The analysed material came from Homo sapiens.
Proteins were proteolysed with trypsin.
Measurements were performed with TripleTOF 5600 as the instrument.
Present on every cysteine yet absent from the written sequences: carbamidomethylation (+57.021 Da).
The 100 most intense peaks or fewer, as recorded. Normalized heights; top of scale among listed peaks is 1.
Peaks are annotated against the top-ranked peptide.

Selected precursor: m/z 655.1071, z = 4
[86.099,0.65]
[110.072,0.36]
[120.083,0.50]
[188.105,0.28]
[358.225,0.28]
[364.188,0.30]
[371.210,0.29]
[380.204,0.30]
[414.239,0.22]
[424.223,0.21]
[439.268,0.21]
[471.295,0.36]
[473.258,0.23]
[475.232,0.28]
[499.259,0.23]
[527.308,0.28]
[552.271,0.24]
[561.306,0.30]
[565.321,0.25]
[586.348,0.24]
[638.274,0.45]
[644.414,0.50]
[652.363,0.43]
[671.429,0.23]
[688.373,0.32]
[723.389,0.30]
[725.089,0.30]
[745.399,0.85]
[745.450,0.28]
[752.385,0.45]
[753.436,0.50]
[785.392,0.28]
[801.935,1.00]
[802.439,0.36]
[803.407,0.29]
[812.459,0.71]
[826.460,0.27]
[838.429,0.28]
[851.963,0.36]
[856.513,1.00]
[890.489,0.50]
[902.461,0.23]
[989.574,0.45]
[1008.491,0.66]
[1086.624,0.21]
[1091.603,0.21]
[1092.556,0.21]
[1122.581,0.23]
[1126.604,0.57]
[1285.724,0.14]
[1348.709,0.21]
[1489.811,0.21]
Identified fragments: y6 652.363, y7 753.436, y8 890.489, y9 989.574, y10 1126.604, y13 1489.811, y13^2+ 745.399, y14^2+ 801.935, y19^2+ 1086.624, b7 803.407, b7-H2O 785.392, a2 188.105, LSY internal 364.188, ETPF internal 475.232, immonium L/I 86.099, immonium H 110.072, immonium F 120.083, y14^2+ M+1 802.439
Matches:
* NTETPFLLVLSYLHVHTALFSSK [0.90]
PTMs: none
Formula: C123H189N29O34
Share of listed intensity explained: 42%
Backbone bonds with an ion: 9 of 22
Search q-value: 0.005
Taxon: Homo sapiens
Precursor neutral mass: 2616.399 Da
Residues whose order the peaks leave open: N1-T4, P5-L7, L8-V9, S11-L13, A18-K23